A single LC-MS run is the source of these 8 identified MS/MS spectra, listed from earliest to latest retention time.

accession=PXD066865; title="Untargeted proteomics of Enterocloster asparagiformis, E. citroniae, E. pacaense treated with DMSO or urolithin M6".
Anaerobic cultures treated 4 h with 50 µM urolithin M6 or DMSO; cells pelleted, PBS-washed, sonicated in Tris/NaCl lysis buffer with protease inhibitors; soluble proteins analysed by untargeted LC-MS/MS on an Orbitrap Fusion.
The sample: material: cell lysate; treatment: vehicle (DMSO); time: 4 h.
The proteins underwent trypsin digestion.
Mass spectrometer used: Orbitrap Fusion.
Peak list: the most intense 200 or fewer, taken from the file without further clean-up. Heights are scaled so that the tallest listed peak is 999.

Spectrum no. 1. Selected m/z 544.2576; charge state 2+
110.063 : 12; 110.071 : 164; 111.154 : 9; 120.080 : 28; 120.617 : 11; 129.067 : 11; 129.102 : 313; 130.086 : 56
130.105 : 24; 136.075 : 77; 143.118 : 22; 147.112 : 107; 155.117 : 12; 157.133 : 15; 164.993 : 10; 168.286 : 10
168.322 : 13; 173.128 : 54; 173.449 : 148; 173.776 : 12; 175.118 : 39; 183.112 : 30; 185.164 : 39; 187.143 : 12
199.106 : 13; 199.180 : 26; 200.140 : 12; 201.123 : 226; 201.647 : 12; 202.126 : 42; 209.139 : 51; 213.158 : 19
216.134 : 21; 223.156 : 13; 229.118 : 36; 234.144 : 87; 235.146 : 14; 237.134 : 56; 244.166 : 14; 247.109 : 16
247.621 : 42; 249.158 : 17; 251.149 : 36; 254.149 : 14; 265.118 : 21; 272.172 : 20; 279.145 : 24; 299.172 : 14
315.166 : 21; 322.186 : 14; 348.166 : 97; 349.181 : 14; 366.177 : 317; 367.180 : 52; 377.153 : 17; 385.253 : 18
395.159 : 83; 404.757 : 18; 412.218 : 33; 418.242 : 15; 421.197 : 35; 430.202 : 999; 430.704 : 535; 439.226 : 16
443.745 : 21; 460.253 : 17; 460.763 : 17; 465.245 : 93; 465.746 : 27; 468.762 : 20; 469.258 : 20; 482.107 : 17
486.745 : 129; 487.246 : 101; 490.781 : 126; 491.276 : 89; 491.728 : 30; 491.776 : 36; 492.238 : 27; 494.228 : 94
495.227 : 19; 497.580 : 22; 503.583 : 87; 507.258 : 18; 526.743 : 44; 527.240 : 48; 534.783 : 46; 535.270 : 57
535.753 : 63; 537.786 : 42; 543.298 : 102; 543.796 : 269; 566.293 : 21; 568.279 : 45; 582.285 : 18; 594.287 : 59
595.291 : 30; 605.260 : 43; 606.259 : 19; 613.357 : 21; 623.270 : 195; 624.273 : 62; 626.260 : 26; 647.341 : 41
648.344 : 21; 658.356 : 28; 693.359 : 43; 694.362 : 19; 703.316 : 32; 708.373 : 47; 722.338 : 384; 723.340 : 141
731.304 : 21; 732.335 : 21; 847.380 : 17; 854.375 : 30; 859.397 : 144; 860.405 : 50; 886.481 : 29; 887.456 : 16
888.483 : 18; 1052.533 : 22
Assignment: DIHVEVC[+58.0055]SK
Certainty: 0.90
Competing matches: none found
Peak labels: y1 147.112 | y2 234.144 | y3 395.159 | y4 494.228 | y5 623.270 | y6 722.338 | y7 859.397 | y7²⁺ 430.202 | y8²⁺ 486.745 | b2 229.118 | b3 366.177 | b4 465.245 | b5 594.287 | b6 693.359 | b7 854.375 | y1-H2O 129.102 | y1-NH3 130.086 | y2-H2O 216.134 | y3-H2O 377.153 | y5-H2O 605.260 | y7-H2O²⁺ 421.197 | b3-H2O 348.166 | a2 201.123 | a5 566.293 | internal HV-CO 209.139 | internal IH-CO 223.156 | internal HV 237.134 | internal IH 251.149 | immonium H 110.071 | y1-H2O iso1 130.105 | a2 iso1 202.126 | y2 iso1 235.146 | b3 iso1 367.180 | y7²⁺ iso1 430.704 | y8²⁺ iso1 487.246 | y4 iso1 495.227 | b5 iso1 595.291 | y5-H2O iso1 606.259 | y5 iso1 624.273 | b6 iso1 694.362 | y6 iso1 723.340 | y7 iso1 860.405

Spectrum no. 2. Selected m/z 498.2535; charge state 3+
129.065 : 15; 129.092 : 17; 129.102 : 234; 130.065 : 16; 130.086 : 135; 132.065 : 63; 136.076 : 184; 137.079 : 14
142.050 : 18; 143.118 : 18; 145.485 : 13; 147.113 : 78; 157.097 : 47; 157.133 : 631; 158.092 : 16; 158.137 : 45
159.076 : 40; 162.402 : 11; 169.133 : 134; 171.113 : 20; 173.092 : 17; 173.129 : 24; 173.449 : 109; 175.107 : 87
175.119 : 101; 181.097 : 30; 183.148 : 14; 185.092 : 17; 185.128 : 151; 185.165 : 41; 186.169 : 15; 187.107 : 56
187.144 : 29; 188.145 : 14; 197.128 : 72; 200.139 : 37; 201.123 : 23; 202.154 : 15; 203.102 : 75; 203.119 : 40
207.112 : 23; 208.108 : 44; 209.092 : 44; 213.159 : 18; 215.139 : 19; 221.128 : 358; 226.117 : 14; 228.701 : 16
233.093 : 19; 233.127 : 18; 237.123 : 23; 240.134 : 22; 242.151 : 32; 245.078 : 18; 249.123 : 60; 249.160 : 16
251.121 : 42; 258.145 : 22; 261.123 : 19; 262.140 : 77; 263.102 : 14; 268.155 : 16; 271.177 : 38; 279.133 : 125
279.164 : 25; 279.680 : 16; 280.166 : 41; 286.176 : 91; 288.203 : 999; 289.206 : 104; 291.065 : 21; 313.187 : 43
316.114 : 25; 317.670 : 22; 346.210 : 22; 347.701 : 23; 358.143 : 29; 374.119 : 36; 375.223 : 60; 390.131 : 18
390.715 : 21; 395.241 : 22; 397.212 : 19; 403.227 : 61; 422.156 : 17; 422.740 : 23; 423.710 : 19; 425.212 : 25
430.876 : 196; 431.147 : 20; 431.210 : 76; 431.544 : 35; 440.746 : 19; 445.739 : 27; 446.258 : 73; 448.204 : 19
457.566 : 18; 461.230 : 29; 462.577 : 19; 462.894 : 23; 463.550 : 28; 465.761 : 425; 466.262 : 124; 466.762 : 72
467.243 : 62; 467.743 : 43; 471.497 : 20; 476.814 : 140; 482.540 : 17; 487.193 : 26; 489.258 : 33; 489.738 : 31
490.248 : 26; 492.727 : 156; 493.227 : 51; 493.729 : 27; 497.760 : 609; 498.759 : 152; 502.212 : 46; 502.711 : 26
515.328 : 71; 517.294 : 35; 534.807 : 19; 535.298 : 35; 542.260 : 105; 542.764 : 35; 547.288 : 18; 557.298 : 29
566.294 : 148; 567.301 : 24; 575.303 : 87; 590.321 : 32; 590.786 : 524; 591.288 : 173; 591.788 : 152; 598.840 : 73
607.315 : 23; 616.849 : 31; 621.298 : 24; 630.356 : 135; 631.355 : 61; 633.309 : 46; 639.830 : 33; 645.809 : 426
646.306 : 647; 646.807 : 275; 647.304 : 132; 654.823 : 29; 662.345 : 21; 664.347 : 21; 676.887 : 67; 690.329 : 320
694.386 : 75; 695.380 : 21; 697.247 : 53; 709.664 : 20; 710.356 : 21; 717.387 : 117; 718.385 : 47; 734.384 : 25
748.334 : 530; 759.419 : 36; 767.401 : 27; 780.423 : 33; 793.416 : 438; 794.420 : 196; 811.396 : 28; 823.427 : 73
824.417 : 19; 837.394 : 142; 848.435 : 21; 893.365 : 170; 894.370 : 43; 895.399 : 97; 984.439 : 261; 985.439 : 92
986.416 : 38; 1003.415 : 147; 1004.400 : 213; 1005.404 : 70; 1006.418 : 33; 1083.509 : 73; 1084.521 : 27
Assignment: AIQPVC[+58.0055]EKYDIR
Certainty: 0.90
Competing matches: none found
Peak labels: y1 175.119 | y2 288.203 | y3 403.227 | y4 566.294 | y5 694.386 | y5²⁺ 347.701 | y6 823.427 | y7 984.439 | y7²⁺ 492.727 | y8 1083.509 | y8²⁺ 542.260 | y9²⁺ 590.786 | y10²⁺ 654.823 | b2 185.128 | b3 313.187 | y1-NH3 158.092 | y2-NH3 271.177 | y10-H2O²⁺ 645.809 | y10-NH3²⁺ 646.306 | a2 157.133 | internal PV-CO 169.133 | internal PV 197.128 | internal QP 226.117 | internal EK-H2O 240.134 | internal IQ 242.151 | internal EK 258.145 | internal C[+58.0055]E 291.065 | internal PVC[+58.0055] 358.143 | internal VC[+58.0055]E 390.131 | immonium Y 136.076 | immonium Y iso1 137.079 | a2 iso1 158.137 | y2 iso1 289.206 | y7²⁺ iso1 493.227 | y7²⁺ iso2 493.729 | y8²⁺ iso1 542.764 | y4 iso1 567.301 | y9²⁺ iso1 591.288 | y9²⁺ iso2 591.788 | y10-NH3²⁺ iso1 646.807 | y10-NH3²⁺ iso2 647.304 | y7 iso1 985.439 | y8 iso1 1084.521

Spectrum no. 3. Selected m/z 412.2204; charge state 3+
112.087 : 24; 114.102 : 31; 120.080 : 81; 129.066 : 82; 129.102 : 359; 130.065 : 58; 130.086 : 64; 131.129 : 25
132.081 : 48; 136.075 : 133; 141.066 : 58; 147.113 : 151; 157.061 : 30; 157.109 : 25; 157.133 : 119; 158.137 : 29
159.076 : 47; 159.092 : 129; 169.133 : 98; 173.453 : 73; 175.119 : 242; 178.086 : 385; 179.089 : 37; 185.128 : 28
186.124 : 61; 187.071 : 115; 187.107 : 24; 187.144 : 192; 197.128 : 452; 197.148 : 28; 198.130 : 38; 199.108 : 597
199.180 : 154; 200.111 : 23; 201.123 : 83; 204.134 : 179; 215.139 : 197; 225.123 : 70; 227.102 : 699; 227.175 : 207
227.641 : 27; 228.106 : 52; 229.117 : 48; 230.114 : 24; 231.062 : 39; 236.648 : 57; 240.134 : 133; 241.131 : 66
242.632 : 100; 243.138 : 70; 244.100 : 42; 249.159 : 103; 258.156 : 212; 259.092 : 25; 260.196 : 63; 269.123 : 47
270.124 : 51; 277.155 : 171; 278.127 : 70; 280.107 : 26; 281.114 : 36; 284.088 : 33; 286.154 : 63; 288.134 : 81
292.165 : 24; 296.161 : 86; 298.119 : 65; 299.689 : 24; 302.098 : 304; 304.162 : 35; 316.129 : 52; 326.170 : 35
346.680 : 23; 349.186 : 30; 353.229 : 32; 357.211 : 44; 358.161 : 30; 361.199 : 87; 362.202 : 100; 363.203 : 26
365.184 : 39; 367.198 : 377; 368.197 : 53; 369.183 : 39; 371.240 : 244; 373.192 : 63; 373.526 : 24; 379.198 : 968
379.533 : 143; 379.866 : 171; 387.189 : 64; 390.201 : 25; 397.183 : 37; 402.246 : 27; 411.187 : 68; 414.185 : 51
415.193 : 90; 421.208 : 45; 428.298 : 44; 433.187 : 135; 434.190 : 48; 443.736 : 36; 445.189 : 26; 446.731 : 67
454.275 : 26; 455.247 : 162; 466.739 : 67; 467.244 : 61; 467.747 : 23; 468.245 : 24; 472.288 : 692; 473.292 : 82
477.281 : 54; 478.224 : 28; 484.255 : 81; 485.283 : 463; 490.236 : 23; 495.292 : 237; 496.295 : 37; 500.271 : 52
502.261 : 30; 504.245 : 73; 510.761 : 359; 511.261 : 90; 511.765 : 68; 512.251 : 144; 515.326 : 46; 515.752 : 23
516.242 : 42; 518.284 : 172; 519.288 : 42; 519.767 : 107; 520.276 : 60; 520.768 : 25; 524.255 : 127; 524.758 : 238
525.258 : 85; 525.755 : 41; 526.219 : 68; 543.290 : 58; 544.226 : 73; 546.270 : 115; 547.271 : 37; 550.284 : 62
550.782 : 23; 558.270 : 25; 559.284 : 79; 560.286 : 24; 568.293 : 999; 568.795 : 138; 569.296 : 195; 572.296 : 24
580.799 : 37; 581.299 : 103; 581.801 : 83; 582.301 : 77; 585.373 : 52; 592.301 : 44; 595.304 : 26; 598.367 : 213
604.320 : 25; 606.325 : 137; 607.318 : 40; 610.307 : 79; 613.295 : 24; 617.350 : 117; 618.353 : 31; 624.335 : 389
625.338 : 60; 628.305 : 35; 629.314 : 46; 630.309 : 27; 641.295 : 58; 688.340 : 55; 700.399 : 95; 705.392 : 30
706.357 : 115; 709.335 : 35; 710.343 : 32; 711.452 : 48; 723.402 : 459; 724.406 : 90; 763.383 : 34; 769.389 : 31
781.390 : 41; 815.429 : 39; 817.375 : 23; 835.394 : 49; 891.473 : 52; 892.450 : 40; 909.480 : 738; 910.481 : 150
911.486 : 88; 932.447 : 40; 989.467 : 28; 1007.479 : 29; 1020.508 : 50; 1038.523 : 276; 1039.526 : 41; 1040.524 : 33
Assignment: VPEWVEKYGK
Certainty: 0.99
Competing matches: none found
Residues the ladder does not order: none
Peak labels: y1 147.113 | y2 204.134 | y3 367.198 | y4 495.292 | y5 624.335 | y6 723.402 | y6²⁺ 362.202 | y7 909.480 | y7²⁺ 455.247 | y8 1038.523 | y8²⁺ 519.767 | y9²⁺ 568.293 | y9³⁺ 379.198 | b2 197.128 | b3 326.170 | b4 512.251 | y1-H2O 129.102 | y1-NH3 130.086 | y2-H2O 186.124 | y2-NH3 187.107 | y3-H2O 349.186 | y4-H2O 477.281 | y5-H2O 606.325 | y6-H2O 705.392 | y7-H2O 891.473 | y7-NH3 892.450 | y7-NH3²⁺ 446.731 | y8-H2O 1020.508 | y8-H2O²⁺ 510.761 | y9-H2O²⁺ 559.284 | a2 169.133 | a4 484.255 | internal VEK 357.211 | internal EKY 421.208 | internal VEKY 520.276 | internal WVEK 543.290 | internal PEWVE 641.295 | internal PEWVEK 769.389 | immonium Y 136.075 | immonium W 159.092 | b2 iso1 198.130 | y3 iso1 368.197 | y9³⁺ iso1 379.533 | y9³⁺ iso2 379.866 | y4 iso1 496.295 | y8-H2O²⁺ iso1 511.261 | y8-H2O²⁺ iso2 511.765 | y9²⁺ iso1 568.795 | y9²⁺ iso2 569.296 | y5 iso1 625.338 | y6 iso1 724.406 | y7 iso1 910.481 | y7 iso2 911.486 | y8 iso1 1039.526 | y8 iso2 1040.524

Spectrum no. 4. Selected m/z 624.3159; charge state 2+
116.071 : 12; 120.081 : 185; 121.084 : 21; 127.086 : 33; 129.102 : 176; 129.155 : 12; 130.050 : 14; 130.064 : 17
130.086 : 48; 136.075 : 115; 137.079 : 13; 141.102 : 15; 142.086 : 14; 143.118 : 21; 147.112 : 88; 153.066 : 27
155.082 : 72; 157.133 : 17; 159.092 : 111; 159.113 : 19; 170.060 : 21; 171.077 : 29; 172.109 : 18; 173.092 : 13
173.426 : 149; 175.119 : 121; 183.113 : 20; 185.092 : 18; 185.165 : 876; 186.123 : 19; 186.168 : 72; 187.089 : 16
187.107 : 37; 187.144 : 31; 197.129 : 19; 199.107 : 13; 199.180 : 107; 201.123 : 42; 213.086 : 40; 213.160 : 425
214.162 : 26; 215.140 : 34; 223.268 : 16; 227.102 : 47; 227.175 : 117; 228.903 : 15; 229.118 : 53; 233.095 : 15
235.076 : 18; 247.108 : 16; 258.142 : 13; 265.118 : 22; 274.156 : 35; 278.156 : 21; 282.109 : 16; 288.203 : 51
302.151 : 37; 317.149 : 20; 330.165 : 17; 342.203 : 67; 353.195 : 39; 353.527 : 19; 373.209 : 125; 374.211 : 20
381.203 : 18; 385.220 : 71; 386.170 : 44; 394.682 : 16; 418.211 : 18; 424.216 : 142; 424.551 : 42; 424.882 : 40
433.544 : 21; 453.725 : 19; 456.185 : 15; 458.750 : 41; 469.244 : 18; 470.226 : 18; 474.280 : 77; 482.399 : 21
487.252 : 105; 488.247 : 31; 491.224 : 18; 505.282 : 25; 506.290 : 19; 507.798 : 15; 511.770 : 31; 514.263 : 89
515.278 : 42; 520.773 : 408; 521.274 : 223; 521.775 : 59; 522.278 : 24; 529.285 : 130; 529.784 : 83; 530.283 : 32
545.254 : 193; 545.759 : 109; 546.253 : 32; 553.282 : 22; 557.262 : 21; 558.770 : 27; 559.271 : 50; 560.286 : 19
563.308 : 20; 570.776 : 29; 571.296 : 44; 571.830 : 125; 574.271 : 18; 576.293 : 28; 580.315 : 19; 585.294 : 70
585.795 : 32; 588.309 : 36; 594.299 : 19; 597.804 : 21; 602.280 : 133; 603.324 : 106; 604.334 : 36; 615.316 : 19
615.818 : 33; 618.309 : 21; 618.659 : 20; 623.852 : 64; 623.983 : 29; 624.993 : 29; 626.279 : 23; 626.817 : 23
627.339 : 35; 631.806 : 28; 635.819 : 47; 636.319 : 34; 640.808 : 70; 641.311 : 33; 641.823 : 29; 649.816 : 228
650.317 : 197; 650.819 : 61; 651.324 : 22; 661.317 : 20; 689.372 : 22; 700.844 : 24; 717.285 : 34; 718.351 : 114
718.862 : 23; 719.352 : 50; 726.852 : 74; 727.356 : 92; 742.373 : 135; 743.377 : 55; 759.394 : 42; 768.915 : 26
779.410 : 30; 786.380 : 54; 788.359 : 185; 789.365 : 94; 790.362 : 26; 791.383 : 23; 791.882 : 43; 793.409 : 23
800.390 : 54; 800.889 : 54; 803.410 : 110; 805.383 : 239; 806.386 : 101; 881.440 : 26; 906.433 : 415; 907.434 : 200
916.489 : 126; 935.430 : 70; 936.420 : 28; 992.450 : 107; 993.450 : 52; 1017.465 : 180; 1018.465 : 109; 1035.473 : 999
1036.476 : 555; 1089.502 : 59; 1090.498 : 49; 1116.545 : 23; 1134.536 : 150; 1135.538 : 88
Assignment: IVETSDEWIR
Certainty: 0.99
Competing matches: none found
Residues the ladder does not order: none
Peak labels: y1 175.119 | y2 288.203 | y3 474.280 | y4 603.324 | y5 718.351 | y6 805.383 | y7 906.433 | y8 1035.473 | y9 1134.536 | b2 213.160 | b3 342.203 | y6-NH3 788.359 | y6-NH3²⁺ 394.682 | y8-H2O 1017.465 | y9-H2O²⁺ 558.770 | a2 185.165 | parent-H2O²⁺ 615.316 | internal VE-CO 201.123 | internal VE 229.118 | internal VET 330.165 | immonium W 159.092 | a2 iso1 186.168 | b2 iso1 214.162 | y5 iso1 719.352 | y6-NH3 iso1 789.365 | y6-NH3 iso2 790.362 | y6 iso1 806.386 | y7 iso1 907.434 | y8-H2O iso1 1018.465 | y8 iso1 1036.476 | y9 iso1 1135.538

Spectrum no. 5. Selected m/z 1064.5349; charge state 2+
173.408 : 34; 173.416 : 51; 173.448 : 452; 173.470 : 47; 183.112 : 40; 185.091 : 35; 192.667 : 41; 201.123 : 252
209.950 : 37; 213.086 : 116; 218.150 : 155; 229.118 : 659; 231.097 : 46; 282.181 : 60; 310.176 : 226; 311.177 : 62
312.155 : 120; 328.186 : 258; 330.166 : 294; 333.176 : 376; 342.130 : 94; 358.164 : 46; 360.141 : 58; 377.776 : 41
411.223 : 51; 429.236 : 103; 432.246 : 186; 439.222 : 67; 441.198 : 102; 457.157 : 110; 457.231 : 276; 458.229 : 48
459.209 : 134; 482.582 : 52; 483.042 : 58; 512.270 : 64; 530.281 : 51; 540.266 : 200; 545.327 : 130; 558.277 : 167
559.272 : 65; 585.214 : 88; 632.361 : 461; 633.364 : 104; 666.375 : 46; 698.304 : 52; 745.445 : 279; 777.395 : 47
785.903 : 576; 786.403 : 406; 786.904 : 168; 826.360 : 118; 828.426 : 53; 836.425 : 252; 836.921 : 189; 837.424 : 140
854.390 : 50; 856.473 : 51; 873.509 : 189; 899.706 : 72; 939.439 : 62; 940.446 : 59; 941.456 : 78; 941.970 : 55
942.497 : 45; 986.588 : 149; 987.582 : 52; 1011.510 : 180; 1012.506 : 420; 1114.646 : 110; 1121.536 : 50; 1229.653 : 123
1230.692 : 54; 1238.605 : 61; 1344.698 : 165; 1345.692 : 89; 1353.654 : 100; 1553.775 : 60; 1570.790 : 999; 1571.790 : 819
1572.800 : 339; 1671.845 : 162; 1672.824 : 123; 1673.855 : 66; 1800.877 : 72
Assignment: EVVETPEDDQLQISLVDAK
Certainty: 0.99
Competing matches: none found
Residues the ladder does not order: E1-V2, P6-E7, A18-K19
Peak labels: y2 218.150 | y3 333.176 | y4 432.246 | y5 545.327 | y6 632.361 | y7 745.445 | y8 873.509 | y9 986.588 | y10 1114.646 | y12 1344.698 | y14 1570.790 | y14²⁺ 785.903 | y15 1671.845 | y15²⁺ 836.425 | y16 1800.877 | b2 229.118 | b3 328.186 | b4 457.231 | b5 558.277 | y8-NH3 856.473 | y14-NH3 1553.775 | y14-NH3²⁺ 777.395 | y17-NH3²⁺ 941.970 | b3-H2O 310.176 | b4-H2O 439.222 | b5-H2O 540.266 | a2 201.123 | a4 429.236 | a5 530.281 | internal ET-H2O 213.086 | internal ET 231.097 | internal VET-H2O 312.155 | internal VET 330.166 | internal PED 342.130 | internal PEDD 457.157 | internal PEDDQ 585.214 | b3-H2O iso1 311.177 | y6 iso1 633.364 | y14²⁺ iso1 786.403 | y14²⁺ iso2 786.904 | y15²⁺ iso1 836.921 | y15²⁺ iso2 837.424 | y12 iso1 1345.692 | y14 iso1 1571.790 | y14 iso2 1572.800

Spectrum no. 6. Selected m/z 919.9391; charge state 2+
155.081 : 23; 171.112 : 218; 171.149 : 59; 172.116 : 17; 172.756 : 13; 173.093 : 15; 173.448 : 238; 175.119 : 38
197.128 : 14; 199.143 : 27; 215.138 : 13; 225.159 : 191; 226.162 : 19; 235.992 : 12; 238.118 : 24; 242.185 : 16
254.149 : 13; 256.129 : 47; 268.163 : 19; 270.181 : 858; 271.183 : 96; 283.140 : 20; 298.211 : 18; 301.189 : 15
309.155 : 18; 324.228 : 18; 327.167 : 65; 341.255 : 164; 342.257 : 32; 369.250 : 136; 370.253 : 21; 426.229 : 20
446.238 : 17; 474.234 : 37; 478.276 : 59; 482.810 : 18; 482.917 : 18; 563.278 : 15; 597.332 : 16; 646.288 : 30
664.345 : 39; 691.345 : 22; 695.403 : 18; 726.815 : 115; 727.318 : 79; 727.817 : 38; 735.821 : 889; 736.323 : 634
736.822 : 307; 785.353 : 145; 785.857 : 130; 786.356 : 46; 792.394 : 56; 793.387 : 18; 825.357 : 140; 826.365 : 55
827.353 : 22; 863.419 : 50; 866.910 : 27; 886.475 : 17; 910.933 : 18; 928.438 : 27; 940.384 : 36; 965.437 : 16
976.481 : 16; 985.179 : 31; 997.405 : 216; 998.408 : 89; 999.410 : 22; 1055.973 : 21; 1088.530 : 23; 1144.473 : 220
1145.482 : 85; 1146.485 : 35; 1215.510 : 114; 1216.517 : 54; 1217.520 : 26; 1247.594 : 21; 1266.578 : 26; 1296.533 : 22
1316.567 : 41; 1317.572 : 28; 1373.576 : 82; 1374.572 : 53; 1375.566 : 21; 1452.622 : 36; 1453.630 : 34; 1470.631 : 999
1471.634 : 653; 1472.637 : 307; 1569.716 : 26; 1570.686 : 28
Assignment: VAVVPGTAFGDC[+58.0055]GEGFVR
Certainty: 0.90
Competing matches: none found
Peak labels: y1 175.119 | y4 478.276 | y6 664.345 | y7 825.357 | y8 940.384 | y9 997.405 | y10 1144.473 | y11 1215.510 | y12 1316.567 | y13 1373.576 | y14 1470.631 | y14²⁺ 735.821 | y15 1569.716 | y15²⁺ 785.353 | b2 171.112 | b3 270.181 | b4 369.250 | b8 695.403 | y14-H2O 1452.622 | y14-H2O²⁺ 726.815 | a3 242.185 | a4 341.255 | parent-H2O²⁺ 910.933 | internal PG 155.081 | internal VV-CO 171.149 | internal TA 173.093 | internal VP 197.128 | internal VV 199.143 | internal PGT-H2O 238.118 | internal VPG 254.149 | internal PGT 256.129 | internal PGTA 327.167 | internal PGTAF 474.234 | b2 iso1 172.116 | b3 iso1 271.183 | a4 iso1 342.257 | b4 iso1 370.253 | y14-H2O²⁺ iso1 727.318 | y14-H2O²⁺ iso2 727.817 | y14²⁺ iso1 736.323 | y14²⁺ iso2 736.822 | y15²⁺ iso1 785.857 | y15²⁺ iso2 786.356 | y7 iso1 826.365 | y9 iso1 998.408 | y9 iso2 999.410 | y10 iso1 1145.482 | y10 iso2 1146.485 | y11 iso1 1216.517 | y11 iso2 1217.520 | y12 iso1 1317.572 | y13 iso1 1374.572 | y13 iso2 1375.566 | y14-H2O iso1 1453.630 | y14 iso1 1471.634 | y14 iso2 1472.637

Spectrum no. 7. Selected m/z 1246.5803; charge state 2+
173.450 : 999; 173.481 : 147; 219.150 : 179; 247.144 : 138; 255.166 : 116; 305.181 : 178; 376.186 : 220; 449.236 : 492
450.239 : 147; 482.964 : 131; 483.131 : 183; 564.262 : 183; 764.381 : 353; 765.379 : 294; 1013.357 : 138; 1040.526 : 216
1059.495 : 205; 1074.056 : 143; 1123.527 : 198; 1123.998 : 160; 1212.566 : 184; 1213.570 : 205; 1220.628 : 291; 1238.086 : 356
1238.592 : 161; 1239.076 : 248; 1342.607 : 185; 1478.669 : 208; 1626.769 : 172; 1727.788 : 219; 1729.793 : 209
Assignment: VFELGGYTFHEGDYISLDGSTGK
Certainty: 0.90
Competing matches: none found
Residues the ladder does not order: V1-F2, L4-F9, H10-E11, G12-D13, Y14-I15, S16-L17, G19-S20, T21-K23
Peak labels: y3 305.181 | y5 449.236 | y6 564.262 | y8 764.381 | y10 1040.526 | y12 1212.566 | y14 1478.669 | y21²⁺ 1123.527 | b2 247.144 | b3 376.186 | a2 219.150 | parent-NH3²⁺ 1238.086 | y5 iso1 450.239 | y8 iso1 765.379 | y12 iso1 1213.570 | parent-NH3²⁺ iso1 1238.592

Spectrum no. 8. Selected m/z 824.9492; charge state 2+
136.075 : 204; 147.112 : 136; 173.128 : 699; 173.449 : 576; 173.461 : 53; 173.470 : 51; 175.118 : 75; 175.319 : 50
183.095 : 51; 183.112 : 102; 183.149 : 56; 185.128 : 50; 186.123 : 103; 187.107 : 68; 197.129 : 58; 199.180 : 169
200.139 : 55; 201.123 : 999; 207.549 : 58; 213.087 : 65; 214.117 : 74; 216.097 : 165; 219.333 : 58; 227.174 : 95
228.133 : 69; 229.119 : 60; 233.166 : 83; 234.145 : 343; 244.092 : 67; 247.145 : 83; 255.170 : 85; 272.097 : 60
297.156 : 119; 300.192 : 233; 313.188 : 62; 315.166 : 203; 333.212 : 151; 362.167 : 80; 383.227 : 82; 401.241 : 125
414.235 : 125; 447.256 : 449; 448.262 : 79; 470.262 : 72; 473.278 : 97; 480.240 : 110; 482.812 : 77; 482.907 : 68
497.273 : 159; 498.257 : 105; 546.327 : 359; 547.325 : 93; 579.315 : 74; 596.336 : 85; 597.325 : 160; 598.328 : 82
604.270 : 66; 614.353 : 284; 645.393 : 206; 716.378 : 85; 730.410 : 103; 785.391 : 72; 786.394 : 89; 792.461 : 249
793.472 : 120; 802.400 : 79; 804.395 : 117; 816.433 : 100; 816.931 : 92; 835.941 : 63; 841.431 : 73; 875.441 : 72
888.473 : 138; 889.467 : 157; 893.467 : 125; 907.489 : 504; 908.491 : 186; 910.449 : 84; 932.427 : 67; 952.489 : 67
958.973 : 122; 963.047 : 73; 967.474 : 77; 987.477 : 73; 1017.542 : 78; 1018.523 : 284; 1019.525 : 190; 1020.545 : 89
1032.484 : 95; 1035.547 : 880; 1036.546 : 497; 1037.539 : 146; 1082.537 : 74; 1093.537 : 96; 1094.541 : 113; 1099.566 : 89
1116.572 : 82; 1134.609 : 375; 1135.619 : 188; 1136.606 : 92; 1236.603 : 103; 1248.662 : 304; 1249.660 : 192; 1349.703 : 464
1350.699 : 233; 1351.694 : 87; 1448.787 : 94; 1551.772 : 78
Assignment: SIVTNVQDFVVNVSK
Certainty: 0.99
Competing matches: none found
Residues the ladder does not order: S1-I2
Peak labels: y1 147.112 | y2 234.145 | y3 333.212 | y4 447.256 | y5 546.327 | y6 645.393 | y7 792.461 | y8 907.489 | y9 1035.547 | y10 1134.609 | y11 1248.662 | y12 1349.703 | y13 1448.787 | b2 201.123 | b3 300.192 | b4 401.241 | b6 614.353 | y8-H2O 889.467 | y9-H2O 1017.542 | y9-NH3 1018.523 | y13-NH3²⁺ 716.378 | b2-H2O 183.112 | b4-H2O 383.227 | b5-H2O 497.273 | b5-NH3 498.257 | b6-H2O 596.336 | b6-NH3 597.325 | b9-NH3 987.477 | a2 173.128 | parent-NH3²⁺ 816.433 | internal NV-CO 186.123 | internal VS 187.107 | internal VQ-CO 200.139 | internal NV 214.117 | internal TN 216.097 | internal VQ 228.133 | internal QD 244.092 | internal FV 247.145 | internal VTN-H2O 297.156 | internal VVN 313.188 | internal VTN 315.166 | internal VTNV 414.235 | y4 iso1 448.262 | b6-NH3 iso1 598.328 | parent-NH3²⁺ iso1 816.931 | y8 iso1 908.491 | y9-NH3 iso1 1019.525 | y9 iso1 1036.546 | y10 iso1 1135.619 | y11 iso1 1249.660 | y12 iso1 1350.699 | y12 iso2 1351.694